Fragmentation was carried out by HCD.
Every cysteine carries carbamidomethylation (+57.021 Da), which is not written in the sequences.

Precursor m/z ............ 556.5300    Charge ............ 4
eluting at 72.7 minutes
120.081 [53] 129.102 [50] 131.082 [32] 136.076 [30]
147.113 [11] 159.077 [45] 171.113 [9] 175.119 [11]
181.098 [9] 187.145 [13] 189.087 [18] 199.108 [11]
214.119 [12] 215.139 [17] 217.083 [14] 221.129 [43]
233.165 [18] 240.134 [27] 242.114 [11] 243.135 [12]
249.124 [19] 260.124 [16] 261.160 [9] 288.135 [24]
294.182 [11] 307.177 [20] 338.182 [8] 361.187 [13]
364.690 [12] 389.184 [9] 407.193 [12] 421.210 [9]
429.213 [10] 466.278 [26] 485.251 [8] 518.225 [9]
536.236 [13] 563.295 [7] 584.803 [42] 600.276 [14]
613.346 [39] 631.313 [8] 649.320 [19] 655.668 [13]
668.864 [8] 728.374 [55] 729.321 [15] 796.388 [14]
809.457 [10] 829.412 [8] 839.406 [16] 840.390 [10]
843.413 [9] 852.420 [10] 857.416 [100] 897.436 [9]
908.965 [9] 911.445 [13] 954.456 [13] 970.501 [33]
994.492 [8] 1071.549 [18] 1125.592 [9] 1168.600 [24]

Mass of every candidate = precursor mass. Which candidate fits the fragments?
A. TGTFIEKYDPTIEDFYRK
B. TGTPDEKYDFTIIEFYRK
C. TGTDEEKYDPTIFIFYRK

Option A.

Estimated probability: 99%
Annotation:
* 147.113 = y1 +K
* 466.278 = y3 +YR
* 613.346 = y4 +F
* 307.177 = y4 2+
* 728.374 = y5 +D
* 364.690 = y5 2+
* 857.416 = y6 +E
* 429.213 = y6 2+
* 970.501 = y7 +I
* 1071.549 = y8 +T
* 1168.600 = y9 +P
* 584.803 = y9 2+
* 852.420 = y13 2+
* 908.965 = y14 2+ +I
* 159.077 = b2 +TG
* 260.124 = b3 +T
* 407.193 = b4 +F
* 649.320 = b6 +IE
* 129.102 = y1-H2O
* 839.406 = y6-H2O
* 840.390 = y6-NH3
* 843.413 = y13-H2O 2+
* 242.114 = b3-H2O
* 389.184 = b4-H2O
* 631.313 = b6-H2O
* 131.082 = a2
* 171.113 = internal PT-CO
* 181.098 = internal PT-H2O
* 187.145 = internal TI-CO
* 199.108 = internal PT
* 215.139 = internal TI
* 221.129 = internal TF-CO
* 233.165 = internal FI-CO
* 243.135 = internal IE
* 249.124 = internal TF
* 261.160 = internal FI
* 421.210 = internal EKY
* 536.236 = internal EKYD
* 120.081 = Imm-F
* 136.076 = Imm-Y